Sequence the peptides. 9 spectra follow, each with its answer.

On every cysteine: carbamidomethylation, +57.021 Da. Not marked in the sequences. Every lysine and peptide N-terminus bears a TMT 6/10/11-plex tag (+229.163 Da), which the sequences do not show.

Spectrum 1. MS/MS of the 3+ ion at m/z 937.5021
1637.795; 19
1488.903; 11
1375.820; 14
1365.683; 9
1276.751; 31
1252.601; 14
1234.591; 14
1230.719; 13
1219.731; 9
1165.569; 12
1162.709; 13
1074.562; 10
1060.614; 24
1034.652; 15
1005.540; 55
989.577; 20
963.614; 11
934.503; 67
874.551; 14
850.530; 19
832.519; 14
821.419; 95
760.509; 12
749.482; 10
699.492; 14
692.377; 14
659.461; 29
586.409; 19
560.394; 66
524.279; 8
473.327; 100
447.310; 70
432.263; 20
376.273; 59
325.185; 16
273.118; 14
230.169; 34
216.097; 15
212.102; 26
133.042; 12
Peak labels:
- y1+, 376.273
- y2+, 447.310
- y3+, 560.394
- y4+, 659.461
- y5+, 760.509
- y6+, 874.551
- y7+, 989.577
- y8+, 1060.614
- y10+, 1230.719
- b2+, 432.263
- b4+, 692.377
- b5+, 821.419
- b6+, 934.503
- b7+, 1005.540
- b8+, 1165.569
- b9+, 1252.601
- b10+, 1365.683
- b13+, 1637.795
- b9-H2O+, 1234.591
- int(SQ), 216.097
- int(SQG), 273.118
- imm(C(cam)), 133.042
- cleaved tag, 230.169
What it could be:
1) TTPYEIACSISQGLADNTVIAK (99%)
Mods: only the fixed ones | Explained intensity: 67% | Measured neutral mass: 2809.484 Da

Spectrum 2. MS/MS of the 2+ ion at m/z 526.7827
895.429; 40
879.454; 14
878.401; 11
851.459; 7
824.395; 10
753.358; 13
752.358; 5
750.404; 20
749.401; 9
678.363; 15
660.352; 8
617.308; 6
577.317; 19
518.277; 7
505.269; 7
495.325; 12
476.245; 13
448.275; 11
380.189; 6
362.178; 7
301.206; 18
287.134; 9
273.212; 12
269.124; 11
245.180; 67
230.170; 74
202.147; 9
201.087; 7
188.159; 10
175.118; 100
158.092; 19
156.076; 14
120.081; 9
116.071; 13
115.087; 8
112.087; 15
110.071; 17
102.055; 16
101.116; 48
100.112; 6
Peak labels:
- y1+, 175.118
- y4+, 476.245
- y6+, 752.358
- b1+, 301.206
- b2+, 448.275
- b3+, 577.317
- b4+, 678.363
- b5+, 749.401
- y1-NH3+, 158.092
- y2-NH3+, 287.134
- b4-H2O+, 660.352
- a1+, 273.212
- imm(E), 102.055
- imm(R-NH3), 112.087
- imm(F), 120.081
- cleaved tag, 230.170
What it could be:
1) AFETAER (99%)
Mods: only the fixed ones | Explained intensity: 49% | Measured neutral mass: 1051.551 Da

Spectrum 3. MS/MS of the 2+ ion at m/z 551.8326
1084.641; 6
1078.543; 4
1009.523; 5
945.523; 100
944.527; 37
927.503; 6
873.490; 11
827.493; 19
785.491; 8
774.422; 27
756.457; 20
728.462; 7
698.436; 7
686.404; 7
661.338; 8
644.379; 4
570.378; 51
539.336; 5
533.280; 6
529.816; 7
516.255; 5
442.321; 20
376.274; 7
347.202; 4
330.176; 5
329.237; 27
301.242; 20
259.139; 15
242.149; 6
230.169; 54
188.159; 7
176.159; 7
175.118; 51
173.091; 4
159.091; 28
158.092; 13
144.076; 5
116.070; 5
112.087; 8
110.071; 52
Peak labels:
- y1+, 175.118
- y3+, 347.202
- y4+, 533.280
- y5+, 661.338
- y6+, 774.422
- b1+, 329.237
- b2+, 442.321
- b3+, 570.378
- b4+, 756.457
- b5+, 827.493
- y1-NH3+, 158.092
- y2-NH3+, 259.139
- y3-NH3+, 330.176
- y4-NH3+, 516.255
- a1+, 301.242
- a4+, 728.462
- int(AT), 173.091
- int(IQ), 242.149
- imm(R-NH3), 112.087
- imm(W), 159.091
- cleaved tag, 230.169
What it could be:
1) VIQWATR (99%)
Mods: only the fixed ones | Explained intensity: 58% | Measured neutral mass: 1101.651 Da

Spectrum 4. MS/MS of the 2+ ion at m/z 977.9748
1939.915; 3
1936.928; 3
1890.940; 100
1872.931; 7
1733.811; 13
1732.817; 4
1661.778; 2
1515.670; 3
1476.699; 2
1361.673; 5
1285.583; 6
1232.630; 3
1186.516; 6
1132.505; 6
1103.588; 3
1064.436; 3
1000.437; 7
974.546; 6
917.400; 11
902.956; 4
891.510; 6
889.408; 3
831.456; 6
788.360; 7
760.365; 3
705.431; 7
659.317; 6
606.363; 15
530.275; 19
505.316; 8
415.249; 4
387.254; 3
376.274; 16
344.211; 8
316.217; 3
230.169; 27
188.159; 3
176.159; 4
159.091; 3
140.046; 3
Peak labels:
- y1+, 376.274
- y2+, 505.316
- y3+, 606.363
- y4+, 705.431
- y5+, 891.510
- b1+, 344.211
- b2+, 415.249
- b3+, 530.275
- b4+, 659.317
- b5+, 788.360
- b6+, 917.400
- b7+, 1064.436
- y6-CH4SO+, 974.546
- y7-CH4SO+, 1103.588
- y8-CH4SO+, 1232.630
- y9-CH4SO+, 1361.673
- y10-CH4SO+, 1476.699
- b7-CH4SO+, 1000.437
- b8-CH4SO+, 1186.516
- b9-CH4SO+, 1285.583
- b11-CH4SO+, 1515.670
- a1+, 316.217
- a2+, 387.254
- a5+, 760.365
- a6+, 889.408
- imm(W), 159.091
- cleaved tag, 230.169
What it could be:
1) NADEEEM[Oxidation]WVTEK (99%)
Mods: oxidation on M7 | Explained intensity: 55% | Measured neutral mass: 1953.935 Da

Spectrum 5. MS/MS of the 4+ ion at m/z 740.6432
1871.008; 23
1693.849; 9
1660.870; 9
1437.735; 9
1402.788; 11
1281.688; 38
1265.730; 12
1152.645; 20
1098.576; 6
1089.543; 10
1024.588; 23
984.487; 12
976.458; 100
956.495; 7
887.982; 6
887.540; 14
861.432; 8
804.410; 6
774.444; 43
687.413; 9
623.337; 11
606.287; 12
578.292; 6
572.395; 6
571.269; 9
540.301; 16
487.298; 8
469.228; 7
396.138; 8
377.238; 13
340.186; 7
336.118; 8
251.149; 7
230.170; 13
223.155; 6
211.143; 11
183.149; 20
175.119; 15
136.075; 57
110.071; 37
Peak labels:
- y1+, 175.119
- y4+, 487.298
- y6+, 687.413
- y7+, 774.444
- y9+, 1024.588
- y10+, 1152.645
- y11+, 1265.730
- y12+, 1402.788
- y14+, 1660.870
- y16+, 1871.008
- b1+, 377.238
- b2+, 540.301
- b4+, 804.410
- b5+, 861.432
- b6+, 976.458
- b7+, 1089.543
- b3-H2O+, 623.337
- int(IP-CO), 183.149
- int(IP), 211.143
- int(HL-CO), 223.155
- int(HL), 251.149
- int(YGD), 336.118
- int(PLE), 340.186
- int(PLEE), 469.228
- int(PLEEH), 606.287
- imm(H), 110.071
- imm(Y), 136.075
- cleaved tag, 230.170
What it could be:
1) FYTYGDIPLEEHLQHISSLALQR (99%)
Mods: only the fixed ones | Explained intensity: 80% | Measured neutral mass: 2958.544 Da

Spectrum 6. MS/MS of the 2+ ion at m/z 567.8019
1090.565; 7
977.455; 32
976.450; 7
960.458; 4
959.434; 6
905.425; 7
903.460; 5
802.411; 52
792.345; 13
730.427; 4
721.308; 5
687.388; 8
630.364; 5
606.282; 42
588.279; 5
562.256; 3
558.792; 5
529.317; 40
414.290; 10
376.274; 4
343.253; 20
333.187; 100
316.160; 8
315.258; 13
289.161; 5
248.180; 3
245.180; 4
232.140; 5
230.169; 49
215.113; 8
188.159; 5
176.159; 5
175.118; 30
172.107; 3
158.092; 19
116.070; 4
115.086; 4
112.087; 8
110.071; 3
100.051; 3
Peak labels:
- y1+, 175.118
- y2+, 232.140
- y3+, 333.187
- y6+, 606.282
- y7+, 721.308
- y8+, 792.345
- b1+, 343.253
- b2+, 414.290
- b3+, 529.317
- b4+, 630.364
- b5+, 687.388
- b6+, 802.411
- b7+, 903.460
- y1-NH3+, 158.092
- y2-NH3+, 215.113
- y3-NH3+, 316.160
- a1+, 315.258
- prec-H2O++, 558.792
- imm(R-NH3), 112.087
- cleaved tag, 230.169
What it could be:
1) LADTGDTGR (99%)
Mods: only the fixed ones | Explained intensity: 79% | Measured neutral mass: 1133.589 Da

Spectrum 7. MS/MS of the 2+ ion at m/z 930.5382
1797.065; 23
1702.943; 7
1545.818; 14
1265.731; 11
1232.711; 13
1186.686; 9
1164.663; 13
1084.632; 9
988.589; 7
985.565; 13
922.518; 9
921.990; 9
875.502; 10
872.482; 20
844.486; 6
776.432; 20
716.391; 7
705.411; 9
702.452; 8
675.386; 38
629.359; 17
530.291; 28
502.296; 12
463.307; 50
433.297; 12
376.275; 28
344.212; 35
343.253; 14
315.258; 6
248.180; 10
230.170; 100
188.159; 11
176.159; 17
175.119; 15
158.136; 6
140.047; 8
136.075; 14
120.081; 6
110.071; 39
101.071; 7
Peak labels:
- y1+, 376.275
- y2+, 463.307
- y4+, 675.386
- y5+, 776.432
- y6+, 875.502
- y7+, 988.589
- b1+, 344.212
- b2+, 530.291
- b3+, 629.359
- b4+, 716.391
- b6+, 872.482
- b7+, 985.565
- b8+, 1084.632
- a2+, 502.296
- a6+, 844.486
- cleaved tag, 230.170
What it could be:
1) NWVSGVLVTPDSK (99%)
Mods: only the fixed ones | Explained intensity: 58% | Measured neutral mass: 1859.062 Da

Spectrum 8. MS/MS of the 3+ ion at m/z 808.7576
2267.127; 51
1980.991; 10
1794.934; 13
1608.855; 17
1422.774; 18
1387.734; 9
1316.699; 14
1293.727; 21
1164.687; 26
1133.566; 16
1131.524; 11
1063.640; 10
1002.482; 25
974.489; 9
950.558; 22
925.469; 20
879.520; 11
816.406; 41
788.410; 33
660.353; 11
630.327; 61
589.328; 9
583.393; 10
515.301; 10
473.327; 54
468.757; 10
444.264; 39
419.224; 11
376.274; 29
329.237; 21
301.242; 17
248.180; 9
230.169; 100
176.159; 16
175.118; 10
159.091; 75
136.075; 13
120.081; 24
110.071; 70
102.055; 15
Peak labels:
- y1+, 376.274
- y2+, 473.327
- y5+, 879.520
- y6+, 950.558
- y7+, 1063.640
- y8+, 1164.687
- y9+, 1293.727
- y10+, 1422.774
- y11+, 1608.855
- y12+, 1794.934
- y14+, 1980.991
- b1+, 329.237
- b2+, 444.264
- b3+, 515.301
- b4+, 630.327
- b5+, 816.406
- b6+, 1002.482
- b7+, 1131.524
- a1+, 301.242
- a5+, 788.410
- a6+, 974.489
- imm(E), 102.055
- imm(Y), 136.075
- imm(W), 159.091
- cleaved tag, 230.169
What it could be:
1) VDADWWEETLASYRPK (99%)
Mods: only the fixed ones | Explained intensity: 71% | Measured neutral mass: 2423.251 Da

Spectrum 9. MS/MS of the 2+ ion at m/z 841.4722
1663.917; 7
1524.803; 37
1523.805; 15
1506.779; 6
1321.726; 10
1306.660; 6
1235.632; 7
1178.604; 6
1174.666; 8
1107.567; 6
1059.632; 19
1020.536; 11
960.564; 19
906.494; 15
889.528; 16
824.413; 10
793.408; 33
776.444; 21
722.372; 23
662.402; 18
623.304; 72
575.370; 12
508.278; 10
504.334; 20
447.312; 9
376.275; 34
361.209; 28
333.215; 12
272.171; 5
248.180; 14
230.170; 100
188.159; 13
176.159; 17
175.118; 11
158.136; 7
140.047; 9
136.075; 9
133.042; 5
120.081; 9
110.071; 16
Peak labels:
- y1+, 376.275
- y2+, 447.312
- y3+, 504.334
- y4+, 575.370
- y5+, 662.402
- y6+, 776.444
- y7+, 889.528
- y8+, 960.564
- y9+, 1059.632
- y10+, 1174.666
- y11+, 1321.726
- b1+, 361.209
- b2+, 508.278
- b3+, 623.304
- b4+, 722.372
- b5+, 793.408
- b6+, 906.494
- b7+, 1020.536
- b8+, 1107.567
- b9+, 1178.604
- b10+, 1235.632
- b11+, 1306.660
- a1+, 333.215
- imm(F), 120.081
- cleaved tag, 230.170
What it could be:
1) MFDVALNSAGAK (99%)
Mods: only the fixed ones | Explained intensity: 75% | Measured neutral mass: 1680.930 Da

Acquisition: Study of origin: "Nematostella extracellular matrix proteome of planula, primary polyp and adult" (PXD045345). Taxon: Nematostella vectensis. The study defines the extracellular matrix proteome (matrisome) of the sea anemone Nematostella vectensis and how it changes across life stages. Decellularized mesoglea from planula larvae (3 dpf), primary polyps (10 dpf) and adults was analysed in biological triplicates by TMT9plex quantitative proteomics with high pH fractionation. Cleavage enzyme: trypsin. The spectra were recorded on Q Exactive.